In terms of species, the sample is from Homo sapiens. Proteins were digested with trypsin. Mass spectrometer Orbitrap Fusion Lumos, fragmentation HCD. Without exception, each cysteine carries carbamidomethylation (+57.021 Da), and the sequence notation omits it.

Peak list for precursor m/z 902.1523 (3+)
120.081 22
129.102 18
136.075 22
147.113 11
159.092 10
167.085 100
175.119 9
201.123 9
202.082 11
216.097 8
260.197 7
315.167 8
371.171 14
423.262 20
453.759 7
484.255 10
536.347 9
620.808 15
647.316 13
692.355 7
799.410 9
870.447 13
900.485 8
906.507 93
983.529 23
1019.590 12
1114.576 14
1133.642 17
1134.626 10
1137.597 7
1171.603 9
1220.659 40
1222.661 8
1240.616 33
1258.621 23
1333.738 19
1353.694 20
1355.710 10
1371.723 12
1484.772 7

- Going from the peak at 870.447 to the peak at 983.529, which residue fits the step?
  With a residue mass of 113.084, leucine or isoleucine (L/I) matches the gap of 113.082.

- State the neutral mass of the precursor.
  Taking the proton mass 1.00728 off the m/z and then multiplying by 3 gives 2703.435 Da.

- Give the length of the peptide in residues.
  Residue count: 24.

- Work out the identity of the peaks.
  y1-H2O: 129.102
imm. Y: 136.075
y1: 147.113
imm. W: 159.092
internal SI: 201.123
internal SN: 202.082
b2: 216.097
y2: 260.197
internal ISN: 315.167
internal PSW: 371.171
y3: 423.262
y7^2+: 453.759
internal LPSW: 484.255
y4: 536.347
b12-H2O^2+: 620.808
internal PSWIY: 647.316
b7: 799.410
b8: 870.447
y7: 906.507
b9: 983.529
y8: 1019.590
b10: 1114.576
y9: 1133.642
b11: 1171.603
y10: 1220.659
b12-H2O: 1240.616
b12: 1258.621
y11: 1333.738
b13-H2O: 1353.694
b13: 1371.723
b14: 1484.772

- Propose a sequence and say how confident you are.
  TNGYLIHALMGSIISNLPSWIYLK
Posterior probability: 0.99
Runners-up: -

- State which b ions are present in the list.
  b2, b7, b8, b9, b10, b11, b12, b13 and b14.

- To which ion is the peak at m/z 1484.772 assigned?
  m/z: 1484.772 | Ion: b14 | Description: the first 14 residues (TNGYLIHALMGSII), charge 1+

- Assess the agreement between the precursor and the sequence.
  By calculation the m/z is 902.1559, which means an error of -4.0 ppm.

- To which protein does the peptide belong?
  Very-long-chain 3-oxoacyl-CoA reductase (HSD17B12, Q53GQ0), residues 269 to 292.